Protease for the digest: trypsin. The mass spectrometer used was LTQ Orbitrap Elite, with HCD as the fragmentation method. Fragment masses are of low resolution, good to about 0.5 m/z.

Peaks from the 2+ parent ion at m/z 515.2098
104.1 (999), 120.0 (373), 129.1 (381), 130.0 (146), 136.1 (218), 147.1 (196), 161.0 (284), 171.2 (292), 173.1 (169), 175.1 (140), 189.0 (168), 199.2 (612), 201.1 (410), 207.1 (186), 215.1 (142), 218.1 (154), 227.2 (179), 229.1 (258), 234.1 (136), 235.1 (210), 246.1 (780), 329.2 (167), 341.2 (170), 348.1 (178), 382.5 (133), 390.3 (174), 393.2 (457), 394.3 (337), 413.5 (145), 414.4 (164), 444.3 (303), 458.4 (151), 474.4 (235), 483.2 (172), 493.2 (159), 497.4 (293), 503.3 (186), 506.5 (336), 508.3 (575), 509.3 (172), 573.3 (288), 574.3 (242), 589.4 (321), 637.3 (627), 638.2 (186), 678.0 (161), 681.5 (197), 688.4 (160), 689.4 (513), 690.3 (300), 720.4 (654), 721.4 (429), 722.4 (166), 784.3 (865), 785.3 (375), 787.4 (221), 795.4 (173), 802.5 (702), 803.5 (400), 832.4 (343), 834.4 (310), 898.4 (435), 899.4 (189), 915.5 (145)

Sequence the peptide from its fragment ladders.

With a charge of 2+, the precursor at m/z 515.2098 amounts to 1028.405 Da as a neutral molecule.

The y-ion series, read from the C-terminus, with a start of 19.018 (water plus a proton):
y1 175.1: +156.1 = R
y 508.3: +333.2 = tentatively F + W, or M(+15.99) + W, order unknown
y 637.3: +129.0 = E
y 784.3: +147.0 = F
y 898.4: +114.1 = N
Intact peptide (MH+) less the final y ion: 131.0 = M

Putting the steps together: MNFE[333.2 Da]R. This is not a full sequence.

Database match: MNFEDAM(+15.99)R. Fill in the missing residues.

Gap 333.2 -> DAM(+15.99) (333.099)
Peptide mass: 1028.406 Da (calculated).

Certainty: 99%
Ion assignments:
  120.0 imm(F)
  175.1 y1
  218.1 a2
  229.1 b2-NH3
  246.1 b2
  393.2 y3 or b3
  506.5 prec-H2O 2+
  508.3 y4
  509.3 y4 M+1
  637.3 y5
  638.2 y5 M+1
  784.3 y6
  785.3 y6 M+1
  898.4 y7
  899.4 y7 M+1